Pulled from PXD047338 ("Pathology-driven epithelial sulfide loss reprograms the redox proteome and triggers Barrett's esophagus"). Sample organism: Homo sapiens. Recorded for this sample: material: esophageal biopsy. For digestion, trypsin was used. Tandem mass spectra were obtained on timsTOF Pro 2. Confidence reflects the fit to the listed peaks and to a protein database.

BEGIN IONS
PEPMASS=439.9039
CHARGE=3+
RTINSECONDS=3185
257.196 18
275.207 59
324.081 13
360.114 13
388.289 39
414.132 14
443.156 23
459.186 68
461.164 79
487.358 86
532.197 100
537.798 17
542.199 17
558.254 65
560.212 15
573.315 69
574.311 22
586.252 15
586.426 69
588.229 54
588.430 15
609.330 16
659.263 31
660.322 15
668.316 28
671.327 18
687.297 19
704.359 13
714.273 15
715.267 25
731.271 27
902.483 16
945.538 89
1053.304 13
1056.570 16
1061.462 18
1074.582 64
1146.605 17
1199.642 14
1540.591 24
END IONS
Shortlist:
* TAAEN(-nh3)DFVVLKK (confidence 0.70)
Neutral mass: 1316.690 Da
Interpreted peaks:
945.538	y8
487.358	y4
573.315	y10^2+
586.426	y5
459.186	N(-nh3)DFV internal
1074.582	y9
275.207	y2
388.289	y3
257.196	y2-18
537.798	y9^2+
1056.570	y9-18
714.273	b7-18
1199.642	y11-17